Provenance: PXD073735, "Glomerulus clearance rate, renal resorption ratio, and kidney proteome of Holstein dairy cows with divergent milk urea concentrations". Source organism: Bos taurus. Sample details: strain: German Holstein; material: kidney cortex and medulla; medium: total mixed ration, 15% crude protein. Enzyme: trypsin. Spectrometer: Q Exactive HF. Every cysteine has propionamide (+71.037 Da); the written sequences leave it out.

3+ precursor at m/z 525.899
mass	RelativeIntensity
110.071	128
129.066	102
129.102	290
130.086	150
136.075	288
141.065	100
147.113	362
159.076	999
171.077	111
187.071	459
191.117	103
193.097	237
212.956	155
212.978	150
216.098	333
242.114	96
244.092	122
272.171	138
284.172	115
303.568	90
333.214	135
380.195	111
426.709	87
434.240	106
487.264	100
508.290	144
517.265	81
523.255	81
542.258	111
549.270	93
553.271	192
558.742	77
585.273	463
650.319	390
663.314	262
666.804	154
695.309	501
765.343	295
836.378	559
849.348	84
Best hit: DAGYSTEM(+15.99)KEDSVK
How sure: 0.90
Elemental formula: C64H102N16O28S
Intensity explained: 57%
Bonds covered: 6 of 13
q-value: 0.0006
Source protein: Mitochondrial enolase superfamily member 1 (ENOSF1, Q2KIA9)
Organism: Bos taurus
Explained peaks: 147.113 (y1); 333.214 (y3); 426.709 (y7^2); 585.273 (y10^2); 666.804 (y11^2); 695.309 (y12^2); 187.071 (b2); 244.092 (b3); 129.102 (y1-H2O); 130.086 (y1-NH3); 553.271 (y10-CH4SO^2); 663.314 (y12-CH4SO^2); 159.076 (a2); 216.098 (a3); 129.066 (int. AG); 136.075 (imm Y)
Probably mixed in: TNADTDGMVK (2+, m/z 526.24): 434.240 (y4); 549.270 (y5); 650.319 (y6); 765.343 (y7); 836.378 (y8)